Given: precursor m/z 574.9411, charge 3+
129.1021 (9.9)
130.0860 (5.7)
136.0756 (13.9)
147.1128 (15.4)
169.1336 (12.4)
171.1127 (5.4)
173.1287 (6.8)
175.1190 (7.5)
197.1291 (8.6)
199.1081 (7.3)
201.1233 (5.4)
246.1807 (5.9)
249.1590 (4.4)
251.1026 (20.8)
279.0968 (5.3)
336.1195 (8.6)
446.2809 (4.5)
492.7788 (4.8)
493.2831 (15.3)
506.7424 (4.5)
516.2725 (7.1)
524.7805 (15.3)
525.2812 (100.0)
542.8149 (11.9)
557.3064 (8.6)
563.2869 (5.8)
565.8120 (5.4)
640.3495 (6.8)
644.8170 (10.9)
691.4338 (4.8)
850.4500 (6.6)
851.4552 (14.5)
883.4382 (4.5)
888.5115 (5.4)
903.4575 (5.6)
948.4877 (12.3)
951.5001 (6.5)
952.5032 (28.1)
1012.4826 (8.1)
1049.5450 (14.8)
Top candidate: DYGVYLEDQGH(cam)TLR - 60%; or something unlisted - 40%
Neutral mass: 1721.801 Da
Marked peaks: immonium Y at 136.0756 | y1 at 175.1190 | a2 at 251.1026 | b2 at 279.0968 | b3 at 336.1195 | y8++ at 506.7424 | y9++ at 563.2869 | y5 at 640.3495 | y10++ at 644.8170 | y7 at 883.4382 | y8 at 1012.4826

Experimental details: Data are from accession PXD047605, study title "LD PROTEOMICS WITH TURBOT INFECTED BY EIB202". Derived from Scophthalmus maximus. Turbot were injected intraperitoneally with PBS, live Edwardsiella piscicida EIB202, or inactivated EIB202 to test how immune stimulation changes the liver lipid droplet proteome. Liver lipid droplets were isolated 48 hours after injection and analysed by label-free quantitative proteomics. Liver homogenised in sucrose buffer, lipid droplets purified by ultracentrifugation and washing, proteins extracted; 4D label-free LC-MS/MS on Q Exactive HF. Recorded for this sample: material: liver lipid droplets; time: 48 hours post-injection; treatment: PBS injection (control). Protein cleavage by trypsin. Data were collected with HCD fragmentation on Q Exactive HF.